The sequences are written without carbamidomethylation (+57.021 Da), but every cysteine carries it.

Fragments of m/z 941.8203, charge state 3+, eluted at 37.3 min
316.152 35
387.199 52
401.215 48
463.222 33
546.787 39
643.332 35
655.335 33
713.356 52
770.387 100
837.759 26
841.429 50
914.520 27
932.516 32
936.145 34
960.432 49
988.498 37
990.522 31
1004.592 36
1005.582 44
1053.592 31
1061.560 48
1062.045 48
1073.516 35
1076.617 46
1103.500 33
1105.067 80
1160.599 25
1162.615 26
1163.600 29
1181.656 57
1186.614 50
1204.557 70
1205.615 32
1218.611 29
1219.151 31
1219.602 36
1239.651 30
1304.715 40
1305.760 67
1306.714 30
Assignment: GISGIVDQGLLQPELVTDFAGPAGTPDR, probability 0.90
Mods: none
Elemental formula: C124H199N33O42
Explained intensity: 39%
Bond coverage: 9 of 27
From protein: Polyketide synthase (BHS09_17005, A0AAE6G0B3)
Location: 567-594
Precursor neutral mass: 2822.439 Da
Matched peaks: 387.199: y_3, 713.356: y_7, 770.387: y_8, 841.429: y_9, 988.498: y_10, 1103.500: y_11, 1204.557: y_12, 1053.592: b_11, 1181.656: b_12, 990.522: y_19-NH3²⁺, 936.145: p-NH3³⁺, 316.152: VTD internal, 463.222: VTDF internal, 655.335: PELVTD internal

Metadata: Source organism: Myxococcus xanthus. For digestion, trypsin was used. Instrument = Orbitrap Exploris 480; fragmentation = HCD.